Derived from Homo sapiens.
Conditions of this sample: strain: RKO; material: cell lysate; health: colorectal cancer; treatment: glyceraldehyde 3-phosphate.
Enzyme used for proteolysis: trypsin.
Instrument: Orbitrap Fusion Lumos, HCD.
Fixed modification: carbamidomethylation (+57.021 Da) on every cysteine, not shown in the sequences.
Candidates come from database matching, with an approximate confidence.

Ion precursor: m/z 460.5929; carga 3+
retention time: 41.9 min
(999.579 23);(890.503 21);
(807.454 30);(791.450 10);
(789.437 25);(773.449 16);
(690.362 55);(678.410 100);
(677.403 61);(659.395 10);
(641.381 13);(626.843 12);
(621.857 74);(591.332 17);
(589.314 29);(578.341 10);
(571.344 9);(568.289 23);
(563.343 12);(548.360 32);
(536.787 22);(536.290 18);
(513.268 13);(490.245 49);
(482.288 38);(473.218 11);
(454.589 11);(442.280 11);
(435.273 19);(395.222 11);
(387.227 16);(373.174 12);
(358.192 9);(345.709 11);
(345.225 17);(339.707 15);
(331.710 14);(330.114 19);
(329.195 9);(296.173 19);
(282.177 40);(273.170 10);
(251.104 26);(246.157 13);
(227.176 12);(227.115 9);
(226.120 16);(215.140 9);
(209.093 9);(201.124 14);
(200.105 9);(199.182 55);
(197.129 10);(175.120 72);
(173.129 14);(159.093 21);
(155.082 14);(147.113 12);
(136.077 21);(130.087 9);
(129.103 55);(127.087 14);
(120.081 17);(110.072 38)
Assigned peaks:
| m/z | ion |
|---|---|
| 175.120 | y1 |
| 490.245 | y3 |
| 589.314 | y4 |
| 690.362 | y5 |
| 789.437 | y6 |
| 395.222 | y6^2 |
| 999.579 | y8 |
| 578.341 | y9^2 |
| 621.857 | y10^2 |
| 296.173 | b5^2 |
| 345.709 | b6^2 |
| 473.218 | y3-NH3 |
| 773.449 | b7-H2O |
| 387.227 | b7-H2O^2 |
| 454.589 | precursor-H2O^3 |
| 110.072 | imm(H) |
| 159.093 | imm(W) |
Matches:
- HSRPIVTVWER: 0.99
Modifications: none
Calculated mass: 1378.7470 Da
Mass error: +7.2 ppm
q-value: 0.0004
Protein match: Regulation of nuclear pre-mRNA domain-containing protein 1A (RPRD1A, Q96P16)
Position in protein: 36-46
Neutral mass: 1378.757 Da